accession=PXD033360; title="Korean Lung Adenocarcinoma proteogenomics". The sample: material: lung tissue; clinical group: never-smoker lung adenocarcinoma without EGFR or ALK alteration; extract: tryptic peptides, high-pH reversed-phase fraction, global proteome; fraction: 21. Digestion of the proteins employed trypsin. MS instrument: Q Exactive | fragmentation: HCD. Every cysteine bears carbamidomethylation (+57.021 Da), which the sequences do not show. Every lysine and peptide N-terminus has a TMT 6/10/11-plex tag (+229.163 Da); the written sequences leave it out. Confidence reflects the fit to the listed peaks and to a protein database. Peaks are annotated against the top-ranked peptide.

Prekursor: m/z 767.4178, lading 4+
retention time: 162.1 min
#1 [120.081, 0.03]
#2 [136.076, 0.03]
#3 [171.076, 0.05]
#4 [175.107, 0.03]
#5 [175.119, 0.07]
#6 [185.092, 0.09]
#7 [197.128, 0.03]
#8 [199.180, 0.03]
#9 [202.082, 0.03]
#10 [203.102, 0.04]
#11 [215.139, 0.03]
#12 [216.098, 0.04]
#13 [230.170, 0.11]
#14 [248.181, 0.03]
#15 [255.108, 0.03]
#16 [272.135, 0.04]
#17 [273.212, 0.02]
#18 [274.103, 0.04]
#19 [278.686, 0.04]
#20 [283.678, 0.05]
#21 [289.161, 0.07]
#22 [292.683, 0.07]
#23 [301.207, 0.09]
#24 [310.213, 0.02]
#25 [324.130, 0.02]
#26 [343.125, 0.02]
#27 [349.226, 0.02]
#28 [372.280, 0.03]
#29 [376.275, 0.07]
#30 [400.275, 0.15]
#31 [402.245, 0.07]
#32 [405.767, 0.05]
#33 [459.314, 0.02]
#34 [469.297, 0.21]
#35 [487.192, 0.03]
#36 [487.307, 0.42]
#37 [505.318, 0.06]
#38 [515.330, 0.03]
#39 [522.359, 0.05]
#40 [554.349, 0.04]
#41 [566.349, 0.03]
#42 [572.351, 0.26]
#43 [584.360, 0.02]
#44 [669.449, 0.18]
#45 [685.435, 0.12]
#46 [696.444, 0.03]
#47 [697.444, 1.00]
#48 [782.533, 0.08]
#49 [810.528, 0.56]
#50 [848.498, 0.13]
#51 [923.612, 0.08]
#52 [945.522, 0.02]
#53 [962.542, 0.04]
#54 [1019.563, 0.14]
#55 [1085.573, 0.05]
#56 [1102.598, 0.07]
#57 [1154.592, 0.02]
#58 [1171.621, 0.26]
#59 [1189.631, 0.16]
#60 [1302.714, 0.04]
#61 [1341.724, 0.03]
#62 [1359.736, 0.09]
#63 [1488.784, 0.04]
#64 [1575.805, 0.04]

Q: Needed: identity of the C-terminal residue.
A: Arginine (R)

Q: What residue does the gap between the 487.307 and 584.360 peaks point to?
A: The peaks are 97.053 apart, matching proline (P) with residue mass 97.053.

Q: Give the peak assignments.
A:
  175.119 y(1) +R
  289.161 y(2) +N
  402.245 y(3) +I
  515.330 y(4) +L
  572.351 y(5) +G
  685.435 y(6) +I
  848.498 y(7) +Y
  962.542 y(8) +N
  1019.563 y(9) +G
  301.207 b(1) +A
  400.275 b(2) +V
  487.307 b(3) +S
  584.360 b(4) +P
  697.444 b(5) +L
  810.528 b(6) +L
  923.612 b(7) +L
  272.135 y(2)-NH3
  945.522 y(8)-NH3
  1102.598 y(10)-CH4SO
  1189.631 y(11)-CH4SO
  1302.714 y(12)-CH4SO
  1359.736 y(13)-CH4SO
  1488.784 y(14)-CH4SO
  1575.805 y(15)-CH4SO
  469.297 b(3)-H2O
  566.349 b(4)-H2O
  273.212 a(1)
  372.280 a(2)
  459.314 a(3)
  669.449 a(5)
  782.533 a(6)
  175.107 int TT-CO
  185.092 int SP
  197.128 int LT-H2O
  202.082 int NS
  203.102 int TT
  215.139 int LT
  216.098 int TN
  274.103 int SEG
  136.076 immonium Y
  230.170 intact tag

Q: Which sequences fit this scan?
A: AVSPLLLTTTNSSEGLSM(+15.99)GNYIGLINR
ID confidence: 0.90

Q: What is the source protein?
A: Interferon-induced, double-stranded RNA-activated protein kinase (EIF2AK2, P19525), residues 81 to 107.